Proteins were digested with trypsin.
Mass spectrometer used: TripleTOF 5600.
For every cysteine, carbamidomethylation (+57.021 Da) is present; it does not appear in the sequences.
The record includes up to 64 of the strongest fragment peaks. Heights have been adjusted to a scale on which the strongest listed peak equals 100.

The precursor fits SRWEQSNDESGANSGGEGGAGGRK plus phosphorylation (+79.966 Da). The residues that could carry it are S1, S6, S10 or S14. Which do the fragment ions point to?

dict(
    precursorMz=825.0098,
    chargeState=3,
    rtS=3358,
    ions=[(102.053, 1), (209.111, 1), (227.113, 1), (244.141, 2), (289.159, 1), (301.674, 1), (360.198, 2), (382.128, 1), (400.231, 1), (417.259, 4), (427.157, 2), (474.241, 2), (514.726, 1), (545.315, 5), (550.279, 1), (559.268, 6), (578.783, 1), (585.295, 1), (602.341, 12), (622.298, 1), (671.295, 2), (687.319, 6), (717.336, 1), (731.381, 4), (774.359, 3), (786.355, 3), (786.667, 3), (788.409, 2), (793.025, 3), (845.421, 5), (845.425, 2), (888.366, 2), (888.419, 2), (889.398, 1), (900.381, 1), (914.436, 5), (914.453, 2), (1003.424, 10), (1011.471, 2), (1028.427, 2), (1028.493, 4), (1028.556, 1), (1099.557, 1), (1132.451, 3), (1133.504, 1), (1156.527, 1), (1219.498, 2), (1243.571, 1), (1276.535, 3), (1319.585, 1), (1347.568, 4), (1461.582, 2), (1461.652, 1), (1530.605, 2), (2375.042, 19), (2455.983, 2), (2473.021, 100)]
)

Localization to S14 is in line with b10 at 1219.498, b11 at 1276.535 and b12 at 1347.568; localization to S10 is not. b6 at 774.359, b8 at 1003.424 and b12 at 1347.568 can be explained by S14 but not by S6. Ion(s) b6 at 774.359, b8 at 1003.424 and b12 at 1347.568: match for S14, no match for S1. S14 is the site: SRWEQSNDESGANS(ph)GGEGGAGGRK.

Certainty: 99%
Ion assignments:
2473.021: p
602.341: y7
1003.424: b8
559.268: b4
687.319: b5
914.436: y11-H3PO4
545.315: y6
845.421: y10
1028.493: y12-H3PO4
417.259: y4
1347.568: b12
731.381: y8
774.359: b6
1132.451: b9
1276.535: b11
788.409: y9
244.141: b2
1219.498: b10
1461.582: b13
1530.605: b14-H3PO4
1243.571: y15-H3PO4
227.113: b2-NH3
301.674: y7^2
578.783: y14-H3PO4^2
1156.527: y14-H3PO4
622.298: y15-H3PO4^2
400.231: y4-NH3